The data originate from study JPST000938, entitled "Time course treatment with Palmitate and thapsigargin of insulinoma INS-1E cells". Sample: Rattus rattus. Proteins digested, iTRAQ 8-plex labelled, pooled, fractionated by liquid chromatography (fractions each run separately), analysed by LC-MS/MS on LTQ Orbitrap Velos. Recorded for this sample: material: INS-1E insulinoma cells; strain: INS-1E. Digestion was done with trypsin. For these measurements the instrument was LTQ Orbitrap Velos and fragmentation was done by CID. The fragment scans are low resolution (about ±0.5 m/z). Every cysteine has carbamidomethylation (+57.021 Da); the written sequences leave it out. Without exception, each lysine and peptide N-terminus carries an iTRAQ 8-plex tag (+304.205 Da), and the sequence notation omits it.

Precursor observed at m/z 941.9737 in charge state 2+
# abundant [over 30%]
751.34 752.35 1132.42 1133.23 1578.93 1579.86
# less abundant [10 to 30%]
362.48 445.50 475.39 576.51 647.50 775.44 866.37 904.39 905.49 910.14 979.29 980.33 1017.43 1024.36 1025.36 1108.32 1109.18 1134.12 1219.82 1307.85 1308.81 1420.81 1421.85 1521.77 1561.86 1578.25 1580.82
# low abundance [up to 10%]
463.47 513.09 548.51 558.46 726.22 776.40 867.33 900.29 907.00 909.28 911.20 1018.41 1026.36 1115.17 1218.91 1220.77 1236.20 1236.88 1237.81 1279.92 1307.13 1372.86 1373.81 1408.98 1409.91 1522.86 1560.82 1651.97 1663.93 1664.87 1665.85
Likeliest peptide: GTLAQELDFENEGR
Confidence in the match: confident, 99%
PTMs: only the fixed ones | Elemental formula: C73[13C]7H127N22[15N]O29 | Calculated mass: 1881.9375 Da | Error: -2.5 ppm | Bond coverage: 11 of 13 | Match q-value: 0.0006 | Protein: AarF domain containing kinase 5 (Adck5, G3V9I7) | Position in protein: 337-350 | Observed mass: 1881.933 Da | Order taken from the database: N11-E12, G13-R14
Fragment annotation:
- b1, 362.48
- b2, 463.47
- y4, 475.39
- a3, 548.51
- b3-H2O, 558.46
- b3, 576.51
- b4, 647.50
- y6, 751.34
- y6 M+1, 752.35
- b5, 775.44
- b5 M+1, 776.40
- y7, 866.37
- y7 M+1, 867.33
- b6, 904.39
- b6 M+1, 905.49
- y8, 979.29
- y8 M+1, 980.33
- b7, 1017.43
- b7 M+1, 1018.41
- y9, 1108.32
- b8, 1132.42
- b9, 1279.92
- b10, 1408.98
- b10 M+1, 1409.91
- y12, 1420.81
- y12 M+1, 1421.85
- y13, 1521.77
- b12, 1651.97